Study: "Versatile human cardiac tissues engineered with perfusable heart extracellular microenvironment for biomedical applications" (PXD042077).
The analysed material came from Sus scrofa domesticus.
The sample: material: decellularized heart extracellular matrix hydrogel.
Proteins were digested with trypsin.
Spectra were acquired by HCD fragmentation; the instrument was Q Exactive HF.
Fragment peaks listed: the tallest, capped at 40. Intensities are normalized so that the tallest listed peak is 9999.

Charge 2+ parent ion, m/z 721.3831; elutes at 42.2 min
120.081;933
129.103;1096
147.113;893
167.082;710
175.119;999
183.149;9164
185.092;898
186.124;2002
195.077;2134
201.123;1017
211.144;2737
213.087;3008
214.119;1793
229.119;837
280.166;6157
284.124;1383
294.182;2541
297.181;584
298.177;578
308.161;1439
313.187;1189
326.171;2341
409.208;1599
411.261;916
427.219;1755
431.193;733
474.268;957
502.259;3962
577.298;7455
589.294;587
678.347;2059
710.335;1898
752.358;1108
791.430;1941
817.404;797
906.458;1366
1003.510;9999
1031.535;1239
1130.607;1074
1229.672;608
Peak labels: 120.081 imm F; 129.103 y1-H2O; 147.113 y1; 167.082 internal SP-H2O; 183.149 internal PL-CO; 185.092 internal SP; 201.123 a2; 211.144 internal PL; 213.087 internal PD; 229.119 b2; 284.124 internal PAD; 294.182 y2; 298.177 a3; 308.161 b3-H2O; 326.171 b3; 409.208 y3; 427.219 internal PDIT; 431.193 internal PADF; 502.259 y9++; 577.298 y5; 678.347 y6; 791.430 y7; 906.458 y8; 1003.510 y9
Suggested sequence: (fo)-ISPLPDITPADFK (60%); or IS(fo)PLPDITPADFK (25%)